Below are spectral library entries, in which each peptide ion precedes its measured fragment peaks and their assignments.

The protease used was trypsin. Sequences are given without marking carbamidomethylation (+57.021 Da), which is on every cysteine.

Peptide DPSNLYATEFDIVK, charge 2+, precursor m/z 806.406
200.139	38	?
213.087	60	b2
229.129	20	?
281.147	20	?
282.112	35	b3-H2O
284.122	31	?
299.133	25	internal PSN
300.116	25	b3
330.133	19	?
336.149	20	?
368.153	25	?
378.163	22	internal TEF
396.149	20	b4-H2O
397.160	31	?
412.226	25	?
414.170	44	b4
474.299	28	y4
475.179	19	?
482.229	25	?
493.192	20	internal TEFD
499.252	25	a5
504.286	20	?
527.243	81	b5
610.253	21	?
621.353	44	y5
679.288	19	?
690.302	25	b6
709.292	27	?
725.309	25	?
744.328	31	b7-NH3
757.345	19	?
824.420	20	?
851.456	62	y7
922.474	38	y8
922.522	56	?
1085.551	100	y9
1085.594	44	?
1091.605	20	?
1198.644	38	y10
1399.757	19	?
Probability: 0.99

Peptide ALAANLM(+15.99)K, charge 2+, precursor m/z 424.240
70.066	9	?
72.081	10	?
84.082	20	imm K-NH3
86.097	89	imm L/I
87.056	7	imm N
88.040	8	?
110.072	15	?
115.087	4	?
120.081	5	?
129.103	33	y1-H2O
130.087	13	y1-NH3
141.066	7	?
147.113	20	y1
157.134	100	a2
158.092	12	internal AN-CO
167.093	5	?
175.120	6	?
178.061	6	?
185.129	29	b2
186.088	4	internal AN
195.088	23	?
199.181	4	?
201.124	6	?
226.119	11	?
251.150	3	?
256.166	4	b3
266.161	5	?
284.171	5	?
294.148	10	y2
302.085	7	?
303.202	16	?
308.172	14	?
319.112	26	?
390.149	4	?
419.242	5	?
432.245	8	?
503.286	8	?
521.274	3	y4
599.349	6	y6-CH4SO
663.342	5	?
Probability: 0.99

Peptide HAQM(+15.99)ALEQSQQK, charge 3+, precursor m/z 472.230
101.802	6	?
118.363	5	?
148.089	5	?
177.539	5	?
207.004	5	?
242.603	18	b4++
244.165	16	?
337.163	23	b3
484.196	34	b4
490.263	22	y4
555.234	100	b5
618.319	11	y5
668.319	15	b6
694.877	7	?
729.353	37	y6-H2O
747.357	51	y6
872.653	8	?
902.138	6	?
1286.842	7	?
Probability: 0.99

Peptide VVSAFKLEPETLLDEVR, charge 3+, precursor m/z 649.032
86.095	59	imm L/I
86.106	24	?
120.079	29	imm F
129.100	30	?
171.151	66	a2
199.135	25	?
256.124	29	?
267.116	24	?
274.186	31	y2
276.171	37	internal FK
306.143	24	?
341.208	25	?
403.227	30	y3
405.225	25	?
421.175	18	?
485.216	18	?
500.274	18	?
518.263	59	y4
527.305	19	?
547.328	24	?
613.351	19	?
631.349	47	y5
676.365	24	?
714.454	19	?
728.342	19	?
744.444	31	y6
745.466	33	b7
828.417	19	?
845.488	46	y7
873.978	82	y15++
874.495	24	b8
902.460	21	?
923.512	25	y16++
1042.454	18	?
1053.575	30	y9-H2O
1071.544	65	?
1071.600	100	?
1200.613	36	y10
1313.671	33	y11
1313.736	71	?
Probability: 0.99